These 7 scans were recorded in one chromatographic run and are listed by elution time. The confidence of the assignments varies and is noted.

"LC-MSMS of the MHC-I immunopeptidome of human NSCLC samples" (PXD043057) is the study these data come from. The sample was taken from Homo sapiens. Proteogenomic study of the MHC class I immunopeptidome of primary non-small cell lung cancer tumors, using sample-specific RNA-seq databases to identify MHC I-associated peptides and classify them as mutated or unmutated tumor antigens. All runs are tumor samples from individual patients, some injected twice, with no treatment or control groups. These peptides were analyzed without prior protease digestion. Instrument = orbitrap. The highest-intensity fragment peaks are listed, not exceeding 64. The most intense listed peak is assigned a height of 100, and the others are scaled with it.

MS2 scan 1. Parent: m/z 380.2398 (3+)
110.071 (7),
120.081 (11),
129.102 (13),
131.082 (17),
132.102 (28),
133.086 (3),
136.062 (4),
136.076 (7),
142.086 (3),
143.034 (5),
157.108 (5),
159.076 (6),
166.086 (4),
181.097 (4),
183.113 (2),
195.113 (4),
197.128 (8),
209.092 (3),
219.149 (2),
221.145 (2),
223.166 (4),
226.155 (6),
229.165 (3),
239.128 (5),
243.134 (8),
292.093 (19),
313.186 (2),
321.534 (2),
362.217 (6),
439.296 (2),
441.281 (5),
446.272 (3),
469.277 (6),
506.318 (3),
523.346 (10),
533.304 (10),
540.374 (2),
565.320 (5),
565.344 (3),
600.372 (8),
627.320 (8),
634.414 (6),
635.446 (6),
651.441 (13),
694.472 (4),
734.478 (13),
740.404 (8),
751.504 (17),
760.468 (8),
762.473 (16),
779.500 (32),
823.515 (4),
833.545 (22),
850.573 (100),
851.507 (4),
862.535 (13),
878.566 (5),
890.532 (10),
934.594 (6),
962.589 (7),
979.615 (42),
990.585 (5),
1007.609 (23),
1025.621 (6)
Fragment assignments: {"y1": 132.102, "b4": 523.346, "b5": 651.441, "b6": 779.500, "b7": 878.566, "b8": 1007.609, "y2-H2O": 243.134, "b4-NH3": 506.318, "b5-NH3": 634.414, "b6-NH3": 762.473, "b8-NH3": 990.585, "a6": 751.504, "a7": 850.573, "a8": 979.615}
Matches:
1) RPLRKQVEL	95%
Modifications: none; Calculated mass: 1137.6982 Da; Precursor mass error: -0.6 ppm; Source protein: General transcription factor II-I repeat domain-containing protein 1 (GTF2IRD1, Q9UHL9)

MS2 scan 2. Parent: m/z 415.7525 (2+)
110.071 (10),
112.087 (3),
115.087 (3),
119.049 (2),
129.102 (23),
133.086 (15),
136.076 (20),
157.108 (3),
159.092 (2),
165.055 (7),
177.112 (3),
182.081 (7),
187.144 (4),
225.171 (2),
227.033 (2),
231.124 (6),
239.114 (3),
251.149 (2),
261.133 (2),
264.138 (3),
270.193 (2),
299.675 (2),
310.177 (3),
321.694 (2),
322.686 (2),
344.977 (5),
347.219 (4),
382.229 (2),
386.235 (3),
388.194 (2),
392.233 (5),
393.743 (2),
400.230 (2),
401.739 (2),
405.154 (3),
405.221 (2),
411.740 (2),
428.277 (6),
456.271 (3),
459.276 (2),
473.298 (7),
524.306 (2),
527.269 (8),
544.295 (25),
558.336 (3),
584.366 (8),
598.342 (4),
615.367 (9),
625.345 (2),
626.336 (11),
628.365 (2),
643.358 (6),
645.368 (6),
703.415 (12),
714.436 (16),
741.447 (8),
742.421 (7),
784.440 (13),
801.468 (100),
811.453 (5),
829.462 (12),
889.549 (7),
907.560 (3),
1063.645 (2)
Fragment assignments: none made
Matches: unknown

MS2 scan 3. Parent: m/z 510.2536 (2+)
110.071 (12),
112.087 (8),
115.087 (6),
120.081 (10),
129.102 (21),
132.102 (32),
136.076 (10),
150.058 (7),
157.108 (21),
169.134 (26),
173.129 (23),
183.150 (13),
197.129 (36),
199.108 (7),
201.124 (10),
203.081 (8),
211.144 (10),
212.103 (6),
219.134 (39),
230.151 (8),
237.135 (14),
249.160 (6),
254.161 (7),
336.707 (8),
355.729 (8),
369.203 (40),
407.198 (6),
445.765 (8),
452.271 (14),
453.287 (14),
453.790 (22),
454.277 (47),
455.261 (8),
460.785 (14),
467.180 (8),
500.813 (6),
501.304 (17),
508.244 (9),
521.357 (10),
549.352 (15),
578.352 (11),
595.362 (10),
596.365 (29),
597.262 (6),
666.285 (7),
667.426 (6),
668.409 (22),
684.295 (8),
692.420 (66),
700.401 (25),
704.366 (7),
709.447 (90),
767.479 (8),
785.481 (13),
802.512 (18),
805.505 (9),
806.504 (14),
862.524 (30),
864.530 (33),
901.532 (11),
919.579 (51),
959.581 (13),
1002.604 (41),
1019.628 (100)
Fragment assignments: {"y1": 132.102, "y2": 219.134, "b2": 199.108, "y2-H2O": 201.124, "b7-H2O": 597.262, "b8-H2O": 684.295}
Matches:
1) TPNSGASSVSL	80%
Probably mixed in: RPVPVPRSL (2+), giving b2 254.161, b5 549.352, y6 668.409, y7 767.479, y8 864.530

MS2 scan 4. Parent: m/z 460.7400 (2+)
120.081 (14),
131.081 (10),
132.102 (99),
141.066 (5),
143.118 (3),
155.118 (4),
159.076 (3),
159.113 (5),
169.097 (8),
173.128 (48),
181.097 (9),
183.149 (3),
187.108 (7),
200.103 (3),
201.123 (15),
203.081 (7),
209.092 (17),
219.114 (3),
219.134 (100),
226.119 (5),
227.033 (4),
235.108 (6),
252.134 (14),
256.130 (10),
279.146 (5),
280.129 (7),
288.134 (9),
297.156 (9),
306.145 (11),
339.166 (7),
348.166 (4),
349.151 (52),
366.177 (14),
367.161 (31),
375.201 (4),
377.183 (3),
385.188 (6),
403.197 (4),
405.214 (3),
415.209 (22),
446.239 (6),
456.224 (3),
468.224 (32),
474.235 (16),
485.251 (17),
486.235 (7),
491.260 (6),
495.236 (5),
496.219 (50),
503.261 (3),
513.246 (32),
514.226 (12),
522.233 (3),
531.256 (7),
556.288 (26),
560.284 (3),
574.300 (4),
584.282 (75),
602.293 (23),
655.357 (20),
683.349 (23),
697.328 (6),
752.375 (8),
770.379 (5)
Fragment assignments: {"y1": 132.102, "y2": 219.134, "y7": 752.375, "b2": 169.097, "b3": 256.130, "b4": 403.197, "b5": 474.235, "y2-H2O": 201.123, "b4-H2O": 385.188, "b5-H2O": 456.224, "a4": 375.201, "a5": 446.239, "int(SFA-H2O)": 288.134, "int(SFA)": 306.145, "int(SFAV)": 405.214, "imm. F": 120.081}
Matches:
1) APSFAVESI	95%
Modifications: none; Calculated mass: 919.4651 Da; Precursor mass error: +0.4 ppm; Source protein: Carbamoyl-phosphate synthase [ammonia], mitochondrial (CPS1, P31327)

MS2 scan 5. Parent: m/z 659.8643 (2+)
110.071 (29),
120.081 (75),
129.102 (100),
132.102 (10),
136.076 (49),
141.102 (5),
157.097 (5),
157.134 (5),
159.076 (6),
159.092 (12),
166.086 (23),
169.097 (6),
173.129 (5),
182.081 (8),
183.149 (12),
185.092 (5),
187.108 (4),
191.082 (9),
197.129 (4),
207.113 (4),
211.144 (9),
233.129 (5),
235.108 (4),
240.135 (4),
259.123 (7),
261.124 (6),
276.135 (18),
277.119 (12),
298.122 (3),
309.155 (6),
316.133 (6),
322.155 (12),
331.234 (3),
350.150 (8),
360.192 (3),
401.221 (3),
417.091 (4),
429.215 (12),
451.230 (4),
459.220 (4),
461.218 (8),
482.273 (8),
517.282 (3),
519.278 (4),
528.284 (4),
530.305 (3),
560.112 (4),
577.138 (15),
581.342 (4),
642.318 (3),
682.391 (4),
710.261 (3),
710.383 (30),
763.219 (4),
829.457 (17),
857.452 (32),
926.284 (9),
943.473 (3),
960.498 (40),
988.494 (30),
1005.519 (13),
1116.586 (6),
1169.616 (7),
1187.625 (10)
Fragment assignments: {"y1": 132.102, "y3": 331.234, "b4": 482.273, "b5": 581.342, "b6": 710.383, "b7": 857.452, "b8": 988.494, "b9": 1116.586, "b10": 1187.625, "b10-H2O": 1169.616, "a6": 682.391, "a7": 829.457, "a8": 960.498, "imm. F": 120.081}
Matches:
1) RPLDVEFMKAL	95%
Modifications: none; Calculated mass: 1317.7115 Da; Precursor mass error: +1.9 ppm; Source protein: Septin-4 (SEPTIN4, O43236)

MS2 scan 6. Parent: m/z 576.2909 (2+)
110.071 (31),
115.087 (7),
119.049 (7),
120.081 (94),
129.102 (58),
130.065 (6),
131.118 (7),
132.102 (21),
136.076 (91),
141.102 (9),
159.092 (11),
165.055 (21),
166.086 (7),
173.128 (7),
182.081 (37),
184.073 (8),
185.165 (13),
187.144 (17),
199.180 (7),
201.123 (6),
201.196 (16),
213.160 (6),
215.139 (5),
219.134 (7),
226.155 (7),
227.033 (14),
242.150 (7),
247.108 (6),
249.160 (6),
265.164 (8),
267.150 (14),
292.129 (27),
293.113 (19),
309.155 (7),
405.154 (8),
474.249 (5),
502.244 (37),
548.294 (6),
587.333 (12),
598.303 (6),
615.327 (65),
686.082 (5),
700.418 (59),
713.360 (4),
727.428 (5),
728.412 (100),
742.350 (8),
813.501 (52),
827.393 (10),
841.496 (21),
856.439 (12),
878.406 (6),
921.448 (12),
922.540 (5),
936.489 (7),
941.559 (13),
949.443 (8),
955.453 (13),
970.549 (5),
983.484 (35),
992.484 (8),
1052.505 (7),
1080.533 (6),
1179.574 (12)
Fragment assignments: none made
Matches: none found

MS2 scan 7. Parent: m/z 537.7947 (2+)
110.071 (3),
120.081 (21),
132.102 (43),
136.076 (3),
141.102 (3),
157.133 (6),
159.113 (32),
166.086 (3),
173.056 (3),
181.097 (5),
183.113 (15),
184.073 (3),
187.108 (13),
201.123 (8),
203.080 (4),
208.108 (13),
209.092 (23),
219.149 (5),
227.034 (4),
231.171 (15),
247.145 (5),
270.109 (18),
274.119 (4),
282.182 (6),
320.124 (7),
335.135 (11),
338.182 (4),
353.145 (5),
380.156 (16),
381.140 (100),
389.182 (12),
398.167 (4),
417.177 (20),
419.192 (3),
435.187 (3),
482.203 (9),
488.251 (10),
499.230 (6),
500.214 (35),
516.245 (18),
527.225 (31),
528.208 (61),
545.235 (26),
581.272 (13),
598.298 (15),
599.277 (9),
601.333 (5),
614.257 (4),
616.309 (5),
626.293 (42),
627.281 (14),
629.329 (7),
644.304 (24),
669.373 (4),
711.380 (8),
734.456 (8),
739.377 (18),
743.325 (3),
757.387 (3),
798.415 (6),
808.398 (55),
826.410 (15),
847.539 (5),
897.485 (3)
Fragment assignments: {"y1": 132.102, "y2": 231.171, "b4": 398.167, "b5": 545.235, "b6": 644.304, "b7": 757.387, "b2-H2O": 208.108, "b2-NH3": 209.092, "b4-H2O": 380.156, "b4-NH3": 381.140, "b5-H2O": 527.225, "b5-NH3": 528.208, "b6-H2O": 626.293, "b6-NH3": 627.281, "b7-H2O": 739.377, "b8-H2O": 826.410, "a6": 616.309, "int(SV-CO)": 159.113, "int(GD)": 173.056, "int(LS-H2O)": 183.113, "int(SV)": 187.108, "int(LS)": 201.123, "int(FV-CO)": 219.149, "int(FV)": 247.145, "int(PGD)": 270.109, "int(GDF)": 320.124, "int(PGDF)": 417.177, "int(GDFV)": 419.192, "int(PGDFV)": 516.245, "int(PGDFVL)": 629.329, "imm. F": 120.081}
Matches:
1) QPGDFVLSVL	99%
Modifications: none; Calculated mass: 1073.5757 Da; Precursor mass error: -0.8 ppm; Source protein: Tyrosine-protein phosphatase non-receptor type 6 (PTPN6, P29350)